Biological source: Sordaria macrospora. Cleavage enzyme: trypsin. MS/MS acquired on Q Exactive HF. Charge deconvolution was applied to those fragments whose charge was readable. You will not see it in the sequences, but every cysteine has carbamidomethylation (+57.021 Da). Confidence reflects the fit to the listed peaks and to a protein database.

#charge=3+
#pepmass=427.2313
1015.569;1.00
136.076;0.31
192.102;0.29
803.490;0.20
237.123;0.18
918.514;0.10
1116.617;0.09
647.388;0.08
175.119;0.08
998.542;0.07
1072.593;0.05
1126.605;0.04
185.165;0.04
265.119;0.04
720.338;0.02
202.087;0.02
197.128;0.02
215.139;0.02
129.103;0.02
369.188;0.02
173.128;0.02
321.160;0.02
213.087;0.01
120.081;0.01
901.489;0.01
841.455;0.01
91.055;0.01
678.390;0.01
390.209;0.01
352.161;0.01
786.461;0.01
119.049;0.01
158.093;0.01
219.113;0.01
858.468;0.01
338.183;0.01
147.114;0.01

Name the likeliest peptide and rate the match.
YTPDRPVLYR (secure)

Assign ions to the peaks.
1015.57 [y8], 136.08 [Imm-Y], 803.49 [y6], 237.12 [a2], 918.51 [y7], 1116.62 [y9], 647.39 [y5], 175.12 [y1], 998.54 [y8-NH3], 265.12 [b2], 197.13 [internal PV], 369.19 [internal PDR], 321.16 [y2-NH3], 213.09 [internal PD], 901.49 [y7-NH3], 678.39 [internal PDRPVL], 786.46 [y6-NH3], 158.09 [y1-NH3], 338.18 [y2]

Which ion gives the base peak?
m/z 1015.569 = y8; the last 8 residues (PDRPVLYR), charge 1+.

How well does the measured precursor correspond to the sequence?
The calculated m/z equals 427.2313; accordingly, the error equals 0.0 ppm.

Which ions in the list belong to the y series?
y1, y2, y5, y6, y7, y8 and y9.

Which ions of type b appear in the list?
b2.